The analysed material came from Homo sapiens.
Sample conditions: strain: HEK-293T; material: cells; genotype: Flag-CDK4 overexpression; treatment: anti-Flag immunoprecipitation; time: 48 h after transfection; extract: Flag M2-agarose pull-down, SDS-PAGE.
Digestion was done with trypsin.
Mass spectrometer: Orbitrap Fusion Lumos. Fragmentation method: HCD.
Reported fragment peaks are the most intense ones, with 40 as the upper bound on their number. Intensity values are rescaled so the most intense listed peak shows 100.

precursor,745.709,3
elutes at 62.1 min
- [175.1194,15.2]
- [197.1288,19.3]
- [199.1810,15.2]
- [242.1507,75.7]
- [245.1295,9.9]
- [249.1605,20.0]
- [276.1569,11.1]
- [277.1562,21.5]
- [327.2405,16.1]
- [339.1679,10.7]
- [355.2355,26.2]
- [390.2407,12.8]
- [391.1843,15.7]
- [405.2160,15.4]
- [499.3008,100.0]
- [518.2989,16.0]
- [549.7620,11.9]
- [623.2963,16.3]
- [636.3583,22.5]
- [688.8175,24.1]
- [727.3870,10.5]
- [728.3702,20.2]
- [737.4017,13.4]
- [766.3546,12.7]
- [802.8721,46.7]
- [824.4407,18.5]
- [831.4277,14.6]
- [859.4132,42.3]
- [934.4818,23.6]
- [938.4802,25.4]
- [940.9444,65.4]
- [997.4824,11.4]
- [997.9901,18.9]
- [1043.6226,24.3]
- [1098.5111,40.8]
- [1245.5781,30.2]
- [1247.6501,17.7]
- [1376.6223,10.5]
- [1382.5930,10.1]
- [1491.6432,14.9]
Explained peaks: [(175.1194, "y1 +R"), (499.3008, "y4 +PQV"), (636.3583, "y5 +H"), (737.4017, "y6 +T"), (824.4407, "y7 +S"), (938.4802, "y8 +N"), (1098.5111, "y9 +C[+57.0215]"), (549.7620, "y9^2"), (1245.5781, "y10 +F"), (623.2963, "y10^2"), (1376.6223, "y11 +M"), (688.8175, "y11^2"), (1491.6432, "y12 +D"), (802.8721, "y13^2 +L"), (859.4132, "y14^2 +L"), (940.9444, "y15^2 +Y"), (997.4824, "y16^2 +I"), (242.1507, "b3 +GAL"), (355.2355, "b4 +I"), (518.2989, "b5 +Y"), (327.2405, "a4"), (249.1605, "int. IY-CO"), (277.1562, "int. IY"), (390.2407, "int. LIY"), (997.9901, "y16^2 M+1")]
Putative peptide: GALIYLLDMFC[+57.0215]NSTHPQVR (0.99)
Molecular formula: C99H155N27O28S2
Monoisotopic mass: 2234.0976 Da
Explained intensity: 76%
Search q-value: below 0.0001
Protein match: DnaJ homolog subfamily C member 13 (DNAJC13, O75165)
Organism: Homo sapiens
Precursor neutral mass: 2234.105 Da